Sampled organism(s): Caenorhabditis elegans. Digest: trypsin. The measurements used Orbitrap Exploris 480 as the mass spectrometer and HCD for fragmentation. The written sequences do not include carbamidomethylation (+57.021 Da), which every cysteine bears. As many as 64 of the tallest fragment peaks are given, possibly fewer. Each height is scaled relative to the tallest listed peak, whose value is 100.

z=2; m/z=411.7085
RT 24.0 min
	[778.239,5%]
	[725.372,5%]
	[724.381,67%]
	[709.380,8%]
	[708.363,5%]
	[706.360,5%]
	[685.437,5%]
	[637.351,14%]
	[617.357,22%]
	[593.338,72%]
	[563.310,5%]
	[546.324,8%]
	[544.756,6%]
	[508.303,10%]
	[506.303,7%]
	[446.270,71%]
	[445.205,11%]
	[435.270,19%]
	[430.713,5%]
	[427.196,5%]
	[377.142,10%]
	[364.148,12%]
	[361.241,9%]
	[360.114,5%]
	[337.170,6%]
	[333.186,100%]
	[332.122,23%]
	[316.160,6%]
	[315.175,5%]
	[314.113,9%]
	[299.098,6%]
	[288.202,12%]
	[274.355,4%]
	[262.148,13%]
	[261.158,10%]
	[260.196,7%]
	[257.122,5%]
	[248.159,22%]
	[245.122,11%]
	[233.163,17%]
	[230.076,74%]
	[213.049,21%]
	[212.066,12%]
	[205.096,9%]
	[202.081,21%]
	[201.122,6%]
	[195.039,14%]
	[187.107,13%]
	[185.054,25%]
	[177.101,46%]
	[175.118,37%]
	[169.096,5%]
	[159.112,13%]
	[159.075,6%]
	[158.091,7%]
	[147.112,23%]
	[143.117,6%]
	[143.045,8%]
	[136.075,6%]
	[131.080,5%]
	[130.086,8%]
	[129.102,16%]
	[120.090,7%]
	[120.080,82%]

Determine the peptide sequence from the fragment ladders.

The 2+ precursor ion, m/z 411.7085, has neutral mass 821.402 Da.

Starting from water plus a proton (19.018), the y series reads from the C-terminus:
y1 175.118: +156.100 = R
y2 262.148: +87.030 = S
y3 333.186: +71.038 = A
y4 446.270: +113.084 = L/I
y5 593.338: +147.068 = F
The whole peptide (MH+) lies 229.07 above the last y ion, matching perhaps D + N (order unknown)

b ladder, starting at 1.007 for a proton, read from the N-terminus:
b2 230.076: +229.069 = perhaps D + N (order unknown)
b3 377.142: +147.066 = F

Combined: <229.069>FLASR. These steps give only the mass of each gap. Any L could be I.

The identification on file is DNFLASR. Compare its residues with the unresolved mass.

Gap 229.069 -> DN (229.070)
Calculated mass 821.403 Da; observed 821.402 Da.

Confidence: confident, 99%
What each peak is:
y3: 333.19
F immonium: 120.08
b2: 230.08
y5: 593.34
y4: 446.27
y1: 175.12
a2: 202.08
b2-NH3: 213.05
int FL-CO: 233.16
y2: 262.15
b2-H2O: 212.07
y2-NH3: 245.12
b3: 377.14
int FL: 261.16
y1-NH3: 158.09
int AS: 159.08
y3-NH3: 316.16
int AS-CO: 131.08
b3-NH3: 360.11
y3-H2O: 315.18